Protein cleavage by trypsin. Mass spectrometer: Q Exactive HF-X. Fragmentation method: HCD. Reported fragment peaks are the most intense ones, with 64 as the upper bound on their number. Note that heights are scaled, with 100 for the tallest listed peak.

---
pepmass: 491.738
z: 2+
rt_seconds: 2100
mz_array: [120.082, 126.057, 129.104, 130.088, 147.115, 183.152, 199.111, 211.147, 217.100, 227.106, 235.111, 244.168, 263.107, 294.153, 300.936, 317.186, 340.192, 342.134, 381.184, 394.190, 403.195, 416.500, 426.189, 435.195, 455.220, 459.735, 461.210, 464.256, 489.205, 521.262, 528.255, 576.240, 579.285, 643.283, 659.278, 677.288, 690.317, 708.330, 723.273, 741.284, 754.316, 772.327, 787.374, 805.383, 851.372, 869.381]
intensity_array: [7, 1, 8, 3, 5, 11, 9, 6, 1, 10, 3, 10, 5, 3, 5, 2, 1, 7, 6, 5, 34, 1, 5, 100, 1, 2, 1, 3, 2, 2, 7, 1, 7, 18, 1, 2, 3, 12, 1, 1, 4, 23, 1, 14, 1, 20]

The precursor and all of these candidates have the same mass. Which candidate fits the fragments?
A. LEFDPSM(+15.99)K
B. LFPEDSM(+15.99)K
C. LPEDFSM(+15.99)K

Best fit: C

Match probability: 99%
Matched peaks:
* 120.082 = imm F
* 129.104 = y1-H2O
* 130.088 = y1-NH3
* 147.115 = y1
* 183.152 = a2
* 199.111 = internal-PE-CO
* 211.147 = b2
* 217.100 = internal-FS-H2O
* 227.106 = internal-PE
* 235.111 = internal-FS
* 263.107 = internal-DF
* 294.153 = y2
* 317.186 = y3-CH4SO
* 340.192 = b3
* 342.134 = internal-PED
* 381.184 = y3
* 403.195 = y7-CH4SO^2
* 426.189 = y7-H2O^2
* 435.195 = y7^2
* 455.220 = b4
* 459.735 = prec-CH4SO^2
* 464.256 = y4-CH4SO
* 489.205 = internal-PEDF
* 528.255 = y4
* 576.240 = internal-PEDFS
* 579.285 = y5-CH4SO
* 643.283 = y5
* 708.330 = y6-CH4SO
* 723.273 = internal-PEDFSM(+15.99)
* 754.316 = y6-H2O
* 772.327 = y6
* 805.383 = y7-CH4SO
* 851.372 = y7-H2O
* 869.381 = y7